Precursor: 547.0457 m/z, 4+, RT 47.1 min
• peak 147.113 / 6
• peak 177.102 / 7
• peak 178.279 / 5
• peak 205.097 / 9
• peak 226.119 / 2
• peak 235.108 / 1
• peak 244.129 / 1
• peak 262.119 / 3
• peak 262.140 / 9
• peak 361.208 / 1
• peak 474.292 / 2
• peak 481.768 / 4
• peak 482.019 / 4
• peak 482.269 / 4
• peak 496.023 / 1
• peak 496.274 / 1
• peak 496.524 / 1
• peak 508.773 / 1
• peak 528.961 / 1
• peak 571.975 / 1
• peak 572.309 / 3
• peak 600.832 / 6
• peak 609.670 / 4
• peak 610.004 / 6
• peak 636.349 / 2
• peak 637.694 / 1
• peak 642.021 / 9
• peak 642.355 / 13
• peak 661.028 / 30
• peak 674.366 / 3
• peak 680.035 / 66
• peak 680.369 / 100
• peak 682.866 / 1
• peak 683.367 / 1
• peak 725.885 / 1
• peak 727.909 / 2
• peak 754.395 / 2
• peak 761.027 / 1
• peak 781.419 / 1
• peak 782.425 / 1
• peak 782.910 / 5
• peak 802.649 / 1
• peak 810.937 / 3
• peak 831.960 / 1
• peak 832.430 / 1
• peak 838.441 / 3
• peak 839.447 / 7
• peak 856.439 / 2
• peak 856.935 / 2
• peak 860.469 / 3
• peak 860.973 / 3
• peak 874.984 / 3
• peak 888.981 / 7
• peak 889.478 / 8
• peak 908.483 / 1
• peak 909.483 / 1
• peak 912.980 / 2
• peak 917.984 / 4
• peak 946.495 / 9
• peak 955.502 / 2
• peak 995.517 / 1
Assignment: FGGPLERLDAIARDAELVDK
ID confidence: almost certain
Elemental formula: C96H157N27O31
Mass error: -0.1 ppm
Matched intensity: 73%
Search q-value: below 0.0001
Neutral mass: 2184.154 Da
Stretches of unproven order: R7-D9, A10-I11, A12-D14, A15-E16
Labelled peaks:
| m/z | ion |
|---|---|
| 147.113 | y1 |
| 177.102 | a2 |
| 205.097 | b2 |
| 244.129 | y2-H2O |
| 262.119 | b3 |
| 262.140 | y2 |
| 361.208 | y3 |
| 474.292 | y4 |
| 481.768 | y17++++ |
| 482.019 | y17++++ isotope |
| 482.269 | y17++++ 2nd isotope |
| 496.023 | y18++++ |
| 496.274 | y18++++ isotope |
| 496.524 | y18++++ 2nd isotope |
| 508.773 | y9++ |
| 528.961 | y14+++ |
| 571.975 | y15+++ |
| 600.832 | y11++ |
| 609.670 | y16+++ |
| 610.004 | y16+++ isotope |
| 661.028 | y18+++ |
| 674.366 | y6 |
| 680.035 | y19+++ |
| 680.369 | y19+++ isotope |
| 782.910 | b15-H2O++ |
| 856.439 | b16++ |
| 856.935 | b16++ isotope |
| 912.980 | b17++ |

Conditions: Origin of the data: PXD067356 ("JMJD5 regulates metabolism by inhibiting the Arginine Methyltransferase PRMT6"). Organisms in this study: Homo sapiens and Mus musculus. Conditions of this sample: genotype: JMJD5 catalytically dead mutant. Protease for the digest: trypsin. Mass spectrometer: Orbitrap Fusion Lumos. Fragmentation method: HCD.